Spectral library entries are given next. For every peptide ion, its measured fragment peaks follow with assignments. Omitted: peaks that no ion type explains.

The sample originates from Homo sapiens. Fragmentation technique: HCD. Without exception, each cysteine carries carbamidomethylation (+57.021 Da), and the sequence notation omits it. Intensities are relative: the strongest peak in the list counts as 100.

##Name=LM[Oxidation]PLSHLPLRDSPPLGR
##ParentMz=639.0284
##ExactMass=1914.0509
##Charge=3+
m/z  Intensity  Annotation
110.0707  39  imm. H
175.1177  4  y1
197.1268  6  b2-CH4SO
261.1245  13  b2
539.3276  4  y5
552.3135  22  y15³⁺
554.3143  9  y10²⁺
610.8548  5  y11²⁺
617.6854  5  prec-CH4SO³⁺
626.3578  15  y6
679.3809  6  y12²⁺
722.8986  21  y13²⁺
779.4396  6  y14²⁺
819.4558  9  y15-NH3²⁺
827.9666  100  y15²⁺
$$$$
Reliability: very high

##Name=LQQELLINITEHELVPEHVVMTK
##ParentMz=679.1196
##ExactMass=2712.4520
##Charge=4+
m/z  Intensity  Annotation
110.0717  6  imm. H
129.1024  6  y1-H2O
199.1807  14  internal LL-CO
215.1392  8  internal IT
225.1234  49  b2-NH3
227.1752  8  internal LL
228.1342  8  internal IN
230.1138  7  internal QE-CO
240.0977  16  internal QE-H2O
242.1499  100  b2
243.1332  6  internal EL
248.1605  7  y2
258.1081  19  internal QE
353.1823  12  b3-NH3
357.7017  7  y6²⁺
370.2088  14  b3
371.1907  17  internal QEL
379.2017  10  y3
439.2553  10  internal ELVP
470.7500  46  y8²⁺
478.2704  16  y4
482.2249  14  b4-NH3
484.2808  7  internal QELL
499.2512  8  b4
562.2976  6  internal PEHVV
577.3418  12  y5
595.3066  13  b5-NH3
612.3373  9  b5
663.6867  14  y17³⁺
701.3834  6  y18³⁺
709.8757  6  y12²⁺
714.3967  12  y6
725.4269  6  b6
739.0772  6  y19³⁺
824.9260  12  y14²⁺
825.4330  21  y7-H2O
938.4856  31  y16²⁺
940.4922  93  y8
995.0287  19  y17²⁺
1039.5593  14  y9
1051.5724  12  y18²⁺
1108.1157  6  y19²⁺
1152.6500  7  y10
$$$$
Reliability: very high

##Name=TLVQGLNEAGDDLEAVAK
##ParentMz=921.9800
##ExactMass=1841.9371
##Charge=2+
m/z  Intensity  Annotation
129.1021  6  y1-H2O
130.0865  4  y1-NH3
147.1132  12  y1
171.1123  4  internal GL
186.0885  6  internal QG
187.1445  77  a2
213.1597  6  internal LV
215.1393  100  b2
218.1500  41  y2
228.1341  50  internal VQ
285.1583  8  internal VQG
299.1711  9  internal QGL
314.2078  29  b3
317.2185  11  y3
357.1778  7  internal LNE
388.2547  24  y4
481.2763  9  b5-H2O
499.2862  12  b5
517.2946  16  y5
630.3805  21  y6
745.4091  25  y7
756.3693  28  y15-H2O²⁺
855.4499  8  b8
917.4597  72  y9
988.5012  68  y10
1117.5404  32  y11
1195.5610  7  b12-H2O
1231.5829  64  y12
1344.6592  10  y13
1401.6949  69  y14
1512.7219  10  y15-NH3
$$$$
Reliability: very high

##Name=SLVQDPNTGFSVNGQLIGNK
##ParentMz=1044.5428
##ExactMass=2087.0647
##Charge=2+
m/z  Intensity  Annotation
101.0714  14  imm. Q
120.0812  12  imm. F
129.1030  40  y1-H2O
130.0866  6  y1-NH3
147.1126  25  y1
173.1287  51  a2
185.1655  6  internal LV-CO
198.0876  6  internal NT-H2O
201.1235  100  b2
212.1030  19  internal PN
213.1592  5  internal LV
216.0981  16  internal NT
228.1349  25  internal VQ
244.0933  24  internal QD
261.1548  7  y2
300.1924  28  b3
313.1507  16  internal PNT
318.1780  56  y3
343.1608  46  internal VQD
431.2633  26  y4
517.2386  7  internal PNTGF
543.2726  6  b5
544.3446  13  y5
729.4189  20  y7
764.3992  6  y15-H2O²⁺
773.4006  16  y15²⁺
843.4745  29  y8
942.5435  7  y9
1029.5630  31  y10
1059.4928  6  b10
1176.6273  7  y11
1233.6533  32  y12
1334.7042  20  y13
1448.7705  9  y14
1527.7870  7  y15-H2O
1528.7670  19  y15-NH3
1545.8043  75  y15
1660.8329  23  y16
$$$$
Reliability: very high